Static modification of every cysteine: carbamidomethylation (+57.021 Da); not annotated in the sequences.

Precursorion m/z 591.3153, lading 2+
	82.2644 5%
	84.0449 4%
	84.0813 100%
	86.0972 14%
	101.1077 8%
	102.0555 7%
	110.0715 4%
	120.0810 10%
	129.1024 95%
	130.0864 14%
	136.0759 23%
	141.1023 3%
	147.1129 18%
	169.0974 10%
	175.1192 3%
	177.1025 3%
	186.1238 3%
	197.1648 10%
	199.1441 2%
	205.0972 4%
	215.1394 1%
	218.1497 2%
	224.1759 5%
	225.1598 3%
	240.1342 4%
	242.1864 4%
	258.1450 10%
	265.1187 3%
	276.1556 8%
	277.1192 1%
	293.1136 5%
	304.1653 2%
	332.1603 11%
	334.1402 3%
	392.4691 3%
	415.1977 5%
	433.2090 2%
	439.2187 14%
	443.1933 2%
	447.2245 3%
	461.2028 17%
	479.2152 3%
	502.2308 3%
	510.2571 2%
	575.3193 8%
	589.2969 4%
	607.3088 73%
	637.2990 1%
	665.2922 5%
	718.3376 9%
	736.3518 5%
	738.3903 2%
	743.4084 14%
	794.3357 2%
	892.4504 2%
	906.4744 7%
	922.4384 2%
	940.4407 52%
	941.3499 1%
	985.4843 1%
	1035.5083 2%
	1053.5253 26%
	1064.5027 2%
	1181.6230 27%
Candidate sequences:
* KLGFEPAYEK 95%
Modified residues: none
Chemical formula: C56H84N12O16
Calculated mass: 1180.6128 Da
Precursor mass error: +2.7 ppm
Explained intensity: 90%
Order taken from the database: G3-F4
Fragment assignments:
- 147.1129: y1
- 276.1556: y2
- 439.2187: y3
- 510.2571: y4
- 607.3088: y5
- 736.3518: y6
- 940.4407: y8
- 1053.5253: y9
- 242.1864: b2
- 575.3193: b5
- 743.4084: b7
- 906.4744: b8
- 1035.5083: b9
- 129.1024: y1-H2O
- 130.0864: y1-NH3
- 258.1450: y2-H2O
- 589.2969: y5-H2O
- 718.3376: y6-H2O
- 433.2090: y7-H2O(2+)
- 922.4384: y8-H2O
- 224.1759: b2-H2O
- 225.1598: b2-NH3
- 101.1077: a1
- 1181.6230: prec
- 141.1023: internal PA-CO
- 169.0974: internal PA
- 177.1025: internal GF-CO
- 205.0972: internal GF
- 265.1187: internal YE-CO
- 277.1192: internal FE
- 293.1136: internal YE
- 332.1603: internal PAY
- 334.1402: internal GFE
- 447.2245: internal LGFE
- 461.2028: internal EPAY
- 84.0449: E-H2O immonium
- 84.0813: K-NH3 immonium
- 86.0972: L/I immonium
- 102.0555: E immonium
- 120.0810: F immonium
- 136.0759: Y immonium

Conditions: Conditions of this sample: organism: Treponema phagedenis; material: cell pellet. The proteins underwent trypsin digestion. These spectra were measured on Q Exactive.